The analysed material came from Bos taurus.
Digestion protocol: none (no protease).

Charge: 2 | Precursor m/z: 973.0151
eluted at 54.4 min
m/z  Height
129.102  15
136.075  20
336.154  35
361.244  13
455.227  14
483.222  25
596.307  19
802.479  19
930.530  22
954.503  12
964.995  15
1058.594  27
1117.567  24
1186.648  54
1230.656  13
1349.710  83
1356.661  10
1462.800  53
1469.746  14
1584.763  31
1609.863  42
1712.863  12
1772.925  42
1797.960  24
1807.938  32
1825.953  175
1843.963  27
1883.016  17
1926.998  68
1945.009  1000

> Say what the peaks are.
361.24 (y_3 +KLT); 802.48 (y_7); 930.53 (y_8 +Q); 1058.59 (y_9 +Q); 1186.65 (y_10 +Q); 1349.71 (y_11 +Y); 1462.80 (y_12 +L); 1609.86 (y_13 +F); 1772.93 (y_14 +Y); 1843.96 (y_15 +A); 336.15 (b_3 +TAY); 483.22 (b_4 +F); 596.31 (b_5 +L); 1356.66 (b_11); 1469.75 (b_12 +L); 1584.76 (b_13 +D); 1712.86 (b_14 +K); 1825.95 (b_15 +L); 1807.94 (b_15-H2O); 455.23 (a_4); 1797.96 (a_15); 1945.01 (p); 136.08 (imm(Y))

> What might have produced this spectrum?
TAYFLYQQQGRLDKLT, probability 99%

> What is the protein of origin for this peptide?
Ia antigen-associated invariant chain (CD74, A0A3Q1MEG8), residues 51 to 66; it is shared, with other genes numbering 1.

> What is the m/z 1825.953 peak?
At m/z 1825.953 the ion is b_15, which denotes the first 15 residues (TAYFLYQQQGRLDKL), charge 1+.

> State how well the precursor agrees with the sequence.
Theoretical m/z = 973.0125, thus error = +2.6 ppm.

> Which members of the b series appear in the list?
b3, b4, b5, b11, b12, b13, b14 and b15.